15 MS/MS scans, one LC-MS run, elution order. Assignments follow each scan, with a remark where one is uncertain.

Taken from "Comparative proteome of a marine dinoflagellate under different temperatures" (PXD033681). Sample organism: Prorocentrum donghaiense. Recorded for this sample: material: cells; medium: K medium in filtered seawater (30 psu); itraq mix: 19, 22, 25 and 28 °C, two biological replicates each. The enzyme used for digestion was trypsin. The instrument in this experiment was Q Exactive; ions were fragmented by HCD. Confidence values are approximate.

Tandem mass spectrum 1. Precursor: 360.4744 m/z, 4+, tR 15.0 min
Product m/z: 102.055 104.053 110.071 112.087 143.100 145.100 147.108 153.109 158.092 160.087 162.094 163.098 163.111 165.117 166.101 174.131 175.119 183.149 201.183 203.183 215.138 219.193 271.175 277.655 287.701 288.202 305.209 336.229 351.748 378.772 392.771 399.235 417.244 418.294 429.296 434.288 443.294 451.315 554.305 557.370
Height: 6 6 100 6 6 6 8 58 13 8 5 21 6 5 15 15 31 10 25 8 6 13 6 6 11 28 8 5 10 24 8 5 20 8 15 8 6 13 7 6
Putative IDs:
* (+304.21)-LRPITHELR (99%)
Theoretical neutral mass: 1437.8723 Da; Source protein: Ribosome biogenesis protein NOP53 (PCOR1329_LOCUS61943, A0ABN9VWR4)
Peak annotations:
  102.055 Imm-E
  110.071 Imm-H
  112.087 Imm-R-NH3
  158.092 y1-NH3
  175.119 y1
  215.138 internal-IT
  271.175 y2-NH3
  277.655 y4^2
  287.701 b2^2
  288.202 y2
  336.229 b3^2
  392.771 b4^2
  399.235 y3-H2O
  417.244 y3
  418.294 b1
  434.288 b5-H2O^2
  443.294 b5^2
  554.305 y4
  557.370 b2-NH3

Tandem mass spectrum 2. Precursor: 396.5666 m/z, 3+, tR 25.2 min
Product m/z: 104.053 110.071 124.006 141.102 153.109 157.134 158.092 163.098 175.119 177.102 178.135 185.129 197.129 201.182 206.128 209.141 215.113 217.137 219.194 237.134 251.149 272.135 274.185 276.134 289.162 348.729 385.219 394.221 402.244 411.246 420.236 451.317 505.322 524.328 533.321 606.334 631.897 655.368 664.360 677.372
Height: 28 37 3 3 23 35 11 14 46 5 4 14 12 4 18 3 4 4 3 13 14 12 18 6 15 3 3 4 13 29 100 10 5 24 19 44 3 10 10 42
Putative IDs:
* (+304.21)-DLMLHVR (90%)
Theoretical neutral mass: 1186.6799 Da
Peak annotations:
  104.053 Imm-M
  110.071 Imm-H
  158.092 y1-NH3
  175.119 y1
  206.128 y3^2
  209.141 internal-HV-CO
  237.134 internal-HV
  251.149 internal-LH
  274.185 y2
  394.221 y3-NH3
  411.246 y3
  420.236 b1
  505.322 a2
  524.328 y4
  533.321 b2
  655.368 y5
  664.360 b3

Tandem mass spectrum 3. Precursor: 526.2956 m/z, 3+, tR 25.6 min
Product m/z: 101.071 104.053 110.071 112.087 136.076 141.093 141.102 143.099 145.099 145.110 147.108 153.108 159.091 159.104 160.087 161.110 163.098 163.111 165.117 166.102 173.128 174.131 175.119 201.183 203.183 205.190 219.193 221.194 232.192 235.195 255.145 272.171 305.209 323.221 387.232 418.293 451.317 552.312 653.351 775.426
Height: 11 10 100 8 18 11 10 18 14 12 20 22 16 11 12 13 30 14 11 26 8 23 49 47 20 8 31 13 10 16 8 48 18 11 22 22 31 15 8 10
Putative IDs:
* (+304.21)-IQDGGLHTIYR (50%)
* another sequence or form (50%)
Peak annotations:
  101.071 Imm-Q
  110.071 Imm-H
  112.087 Imm-R-NH3
  136.076 Imm-Y
  175.119 y1
  418.293 b1
  552.312 y4
  775.426 b5

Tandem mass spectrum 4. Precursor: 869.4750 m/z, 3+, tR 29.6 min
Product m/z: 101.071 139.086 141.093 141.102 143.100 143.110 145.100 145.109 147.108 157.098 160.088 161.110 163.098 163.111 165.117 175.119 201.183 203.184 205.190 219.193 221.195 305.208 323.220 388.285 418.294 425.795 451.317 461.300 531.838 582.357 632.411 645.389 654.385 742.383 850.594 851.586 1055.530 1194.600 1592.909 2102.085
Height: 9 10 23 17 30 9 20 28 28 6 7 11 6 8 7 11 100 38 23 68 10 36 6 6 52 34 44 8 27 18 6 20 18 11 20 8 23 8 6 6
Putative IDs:
* (+304.21)-LK(+304.21)PDGSTLMGQQC(+57.02)MK(+304.21) (95%)
Theoretical neutral mass: 2605.4158 Da; Source protein: 3CxxC-type domain-containing protein (PCOR1329_LOCUS31545, A0ABN9SQ33)
Peak annotations:
  101.071 Imm-Q
  418.294 b1
  425.795 b2^2
  451.317 y1
  531.838 b4^2
  582.357 y2
  645.389 b7-H2O^2
  654.385 b7^2
  742.383 y3
  850.594 b2
  1055.530 y6

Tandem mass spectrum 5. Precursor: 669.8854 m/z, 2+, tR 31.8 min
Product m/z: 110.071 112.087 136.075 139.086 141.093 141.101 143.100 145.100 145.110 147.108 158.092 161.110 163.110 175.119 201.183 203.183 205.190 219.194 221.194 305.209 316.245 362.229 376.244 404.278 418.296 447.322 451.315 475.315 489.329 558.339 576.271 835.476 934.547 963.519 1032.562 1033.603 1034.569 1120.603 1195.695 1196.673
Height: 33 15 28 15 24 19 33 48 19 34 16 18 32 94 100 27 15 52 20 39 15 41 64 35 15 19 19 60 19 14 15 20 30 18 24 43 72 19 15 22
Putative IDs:
* (+304.21)-AIYENIGVR (65%)
* another sequence or form (35%)
Peak annotations:
  112.087 Imm-R-NH3
  136.075 Imm-Y
  158.092 y1-NH3
  175.119 y1
  305.209 cleaved tag
  376.244 b1
  489.329 b2
  558.339 y5
  963.519 y8

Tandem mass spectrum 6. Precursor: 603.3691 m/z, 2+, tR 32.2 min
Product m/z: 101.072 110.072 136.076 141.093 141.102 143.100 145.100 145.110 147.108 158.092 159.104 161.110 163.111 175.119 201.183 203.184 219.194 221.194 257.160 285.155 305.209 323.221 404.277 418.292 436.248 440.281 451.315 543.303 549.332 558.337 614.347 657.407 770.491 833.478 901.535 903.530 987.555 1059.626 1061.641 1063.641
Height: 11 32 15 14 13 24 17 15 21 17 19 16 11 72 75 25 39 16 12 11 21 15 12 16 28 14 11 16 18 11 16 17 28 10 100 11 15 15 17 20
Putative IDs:
* (+304.21)-MLVQGVVR (85%)
* another sequence or form (15%)
Theoretical neutral mass: 1204.7269 Da
Peak annotations:
  101.072 Imm-Q
  158.092 y1-NH3
  175.119 y1
  257.160 y2-NH3
  285.155 internal-VQG
  436.248 b1
  549.332 b2
  558.337 y5
  657.407 y6
  770.491 y7
  833.478 b5

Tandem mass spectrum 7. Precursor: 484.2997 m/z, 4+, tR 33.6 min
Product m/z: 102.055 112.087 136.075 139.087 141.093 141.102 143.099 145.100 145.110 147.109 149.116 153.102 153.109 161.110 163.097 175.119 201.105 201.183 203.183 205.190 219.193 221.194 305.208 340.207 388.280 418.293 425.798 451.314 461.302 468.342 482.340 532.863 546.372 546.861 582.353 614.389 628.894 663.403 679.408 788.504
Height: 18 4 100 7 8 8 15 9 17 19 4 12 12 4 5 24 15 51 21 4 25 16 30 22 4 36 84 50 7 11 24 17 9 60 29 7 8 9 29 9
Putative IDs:
* (+304.21)-IK(+304.21)LEYPMK(+304.21) (90%)
Theoretical neutral mass: 1933.1839 Da
Peak annotations:
  102.055 Imm-E
  136.075 Imm-Y
  305.208 cleaved tag
  340.207 y3^2
  418.293 b1
  425.798 b2^2
  451.314 y1
  482.340 b3^2
  546.861 b4^2
  582.353 y2
  679.408 y3

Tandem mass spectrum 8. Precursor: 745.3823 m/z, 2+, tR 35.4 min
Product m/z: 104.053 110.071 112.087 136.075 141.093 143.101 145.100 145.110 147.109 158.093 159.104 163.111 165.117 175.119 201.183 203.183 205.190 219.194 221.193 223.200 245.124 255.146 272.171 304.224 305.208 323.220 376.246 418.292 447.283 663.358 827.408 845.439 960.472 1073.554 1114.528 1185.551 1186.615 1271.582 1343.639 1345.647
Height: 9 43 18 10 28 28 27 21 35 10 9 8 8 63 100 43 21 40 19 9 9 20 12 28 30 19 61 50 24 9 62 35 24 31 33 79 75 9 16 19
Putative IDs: no reliable match

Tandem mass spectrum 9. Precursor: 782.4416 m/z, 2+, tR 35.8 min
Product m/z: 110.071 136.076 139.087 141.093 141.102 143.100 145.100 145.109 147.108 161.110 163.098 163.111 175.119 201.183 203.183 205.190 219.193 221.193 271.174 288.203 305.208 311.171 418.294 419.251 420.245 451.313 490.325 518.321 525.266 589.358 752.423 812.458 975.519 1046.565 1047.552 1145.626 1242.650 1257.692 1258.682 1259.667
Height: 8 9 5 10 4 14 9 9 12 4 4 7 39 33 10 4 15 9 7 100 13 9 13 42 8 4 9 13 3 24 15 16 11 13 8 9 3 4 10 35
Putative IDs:
* (+304.21)-NVAYPVNVDIR (90%)
Theoretical neutral mass: 1562.8723 Da; Source protein: GPN-loop GTPase (PCOR1329_LOCUS11362, A0ABN9QII4)
Peak annotations:
  136.076 Imm-Y
  175.119 y1
  271.174 y2-NH3
  288.203 y2
  305.208 cleaved tag
  311.171 internal-PVN
  419.251 b1
  490.325 a2
  518.321 b2
  525.266 internal-PVNVD
  589.358 b3
  752.423 b4
  812.458 y7
  975.519 y8
  1046.565 y9
  1145.626 y10
  1258.682 b9-H2O
  1259.667 b9-NH3

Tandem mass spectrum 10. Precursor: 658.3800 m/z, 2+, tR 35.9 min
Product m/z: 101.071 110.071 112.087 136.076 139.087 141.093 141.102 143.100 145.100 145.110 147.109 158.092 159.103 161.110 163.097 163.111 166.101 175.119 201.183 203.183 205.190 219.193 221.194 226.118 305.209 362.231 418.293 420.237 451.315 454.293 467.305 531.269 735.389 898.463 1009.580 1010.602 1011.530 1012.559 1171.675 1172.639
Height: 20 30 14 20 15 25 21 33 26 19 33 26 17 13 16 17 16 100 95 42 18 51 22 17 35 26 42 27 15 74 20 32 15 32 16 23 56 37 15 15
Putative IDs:
* (+304.21)-LYTIASSTR (60%)
* another sequence or form (40%)
Peak annotations:
  112.087 Imm-R-NH3
  136.076 Imm-Y
  158.092 y1-NH3
  175.119 y1
  418.293 b1
  735.389 y7
  898.463 y8

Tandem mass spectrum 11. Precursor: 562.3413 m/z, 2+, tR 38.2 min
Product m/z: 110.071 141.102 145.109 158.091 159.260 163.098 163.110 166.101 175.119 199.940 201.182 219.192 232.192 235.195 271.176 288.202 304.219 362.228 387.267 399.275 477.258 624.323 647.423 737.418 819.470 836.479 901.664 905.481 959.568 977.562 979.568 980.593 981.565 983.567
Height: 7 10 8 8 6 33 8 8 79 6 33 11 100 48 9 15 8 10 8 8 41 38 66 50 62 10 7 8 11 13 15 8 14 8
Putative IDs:
* (+304.21)-GDFIVIR (90%)
Theoretical neutral mass: 1122.6704 Da; Source protein: dihydroxy-acid dehydratase (PCOR1329_LOCUS78487, A0ABN9XSH3)
Peak annotations:
  158.091 y1-NH3
  175.119 y1
  271.176 y2-NH3
  288.202 y2
  362.228 b1
  387.267 y3
  477.258 b2
  624.323 b3
  647.423 y5
  737.418 b4
  836.479 b5

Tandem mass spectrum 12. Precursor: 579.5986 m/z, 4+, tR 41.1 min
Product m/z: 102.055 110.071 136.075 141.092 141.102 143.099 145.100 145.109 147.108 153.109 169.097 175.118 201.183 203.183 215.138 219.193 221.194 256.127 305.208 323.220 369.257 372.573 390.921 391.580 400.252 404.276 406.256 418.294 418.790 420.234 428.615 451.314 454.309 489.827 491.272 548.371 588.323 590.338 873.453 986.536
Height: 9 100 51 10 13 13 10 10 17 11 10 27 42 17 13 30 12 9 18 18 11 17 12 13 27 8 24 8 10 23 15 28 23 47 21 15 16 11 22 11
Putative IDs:
* (+304.21)-K(+304.21)VAAHTLIGLDYLHR (98%)
Theoretical neutral mass: 2314.3735 Da
Peak annotations:
  110.071 Imm-H
  136.075 Imm-Y
  175.118 y1
  215.138 internal-TL
  305.208 cleaved tag
  369.257 b1^2
  372.573 b5^3
  406.256 b6^3
  418.790 b2^2
  454.309 b3^2
  489.827 b4^2
  588.323 y4
  873.453 y7
  986.536 y8

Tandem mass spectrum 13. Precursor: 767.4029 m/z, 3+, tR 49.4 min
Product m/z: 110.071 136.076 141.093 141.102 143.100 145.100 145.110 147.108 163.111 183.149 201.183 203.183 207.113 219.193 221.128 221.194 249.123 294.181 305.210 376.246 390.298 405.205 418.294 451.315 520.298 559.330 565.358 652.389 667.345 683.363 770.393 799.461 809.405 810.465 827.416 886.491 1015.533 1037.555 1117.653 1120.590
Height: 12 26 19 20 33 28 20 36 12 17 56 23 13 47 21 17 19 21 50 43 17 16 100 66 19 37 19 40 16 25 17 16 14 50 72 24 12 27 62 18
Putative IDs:
* (+304.21)-ASGYSGPLTFESFSNK(+304.21) (99%)
Theoretical neutral mass: 2299.1946 Da; Source protein: Xylose isomerase-like TIM barrel domain-containing protein (PCOR1329_LOCUS19450, A0ABN9RC22)
Peak annotations:
  136.076 Imm-Y
  305.210 cleaved tag
  376.246 b1
  451.315 y1
  520.298 b3
  565.358 y2
  652.389 y3
  683.363 b4
  770.393 b5
  799.461 y4
  809.405 b6-H2O
  827.416 b6
  886.491 y5
  1015.533 y6
  1037.555 b8
  1120.590 b9-H2O

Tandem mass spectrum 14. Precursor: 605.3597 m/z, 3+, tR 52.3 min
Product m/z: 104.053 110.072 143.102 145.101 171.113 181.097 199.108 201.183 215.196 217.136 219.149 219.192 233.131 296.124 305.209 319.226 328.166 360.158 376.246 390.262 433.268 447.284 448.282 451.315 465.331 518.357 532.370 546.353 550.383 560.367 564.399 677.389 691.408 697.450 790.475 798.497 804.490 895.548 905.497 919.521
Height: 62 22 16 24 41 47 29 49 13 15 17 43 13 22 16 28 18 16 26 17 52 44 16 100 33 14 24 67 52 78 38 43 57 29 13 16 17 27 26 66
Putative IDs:
* (+304.21)-AAIMLDPTFVK(+304.21) (99%)
Theoretical neutral mass: 1813.0633 Da; Source protein: Glyceraldehyde 3-phosphate dehydrogenase NAD(P) binding domain-containing protein (PCOR1329_LOCUS41513, A0ABN9TR83)
Peak annotations:
  104.053 Imm-M
  171.113 internal-PT-CO
  181.097 internal-PT-H2O
  199.108 internal-PT
  305.209 cleaved tag
  360.158 internal-MLD
  376.246 b1
  447.284 b2
  448.282 y5^2
  451.315 y1
  532.370 a3
  550.383 y2
  560.367 b3
  691.408 b4
  697.450 y3
  798.497 y4
  804.490 b5
  895.548 y5
  919.521 b6

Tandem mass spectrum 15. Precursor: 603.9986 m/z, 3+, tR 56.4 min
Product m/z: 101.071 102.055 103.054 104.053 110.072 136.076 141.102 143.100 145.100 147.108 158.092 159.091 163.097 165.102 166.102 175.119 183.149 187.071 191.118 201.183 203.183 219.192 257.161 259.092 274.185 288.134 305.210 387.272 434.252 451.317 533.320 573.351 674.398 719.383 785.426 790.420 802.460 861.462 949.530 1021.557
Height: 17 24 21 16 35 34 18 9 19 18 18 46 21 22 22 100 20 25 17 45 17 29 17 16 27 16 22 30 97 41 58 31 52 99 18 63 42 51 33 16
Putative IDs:
* (+304.21)-EVADAAFQTWIVR (99%)
Theoretical neutral mass: 1808.9728 Da; Source protein: Cyclic nucleotide-binding domain-containing protein (PCOR1329_LOCUS78355, A0ABN9XT67)
Peak annotations:
  101.071 Imm-Q
  102.055 Imm-E
  158.092 y1-NH3
  159.091 Imm-W
  175.119 y1
  187.071 internal-AD
  257.161 y2-NH3
  274.185 y2
  288.134 internal-TW
  387.272 y3
  434.252 b1
  533.320 b2
  573.351 y4
  674.398 y5
  719.383 b4
  785.426 y6-NH3
  790.420 b5
  802.460 y6
  861.462 b6
  949.530 y7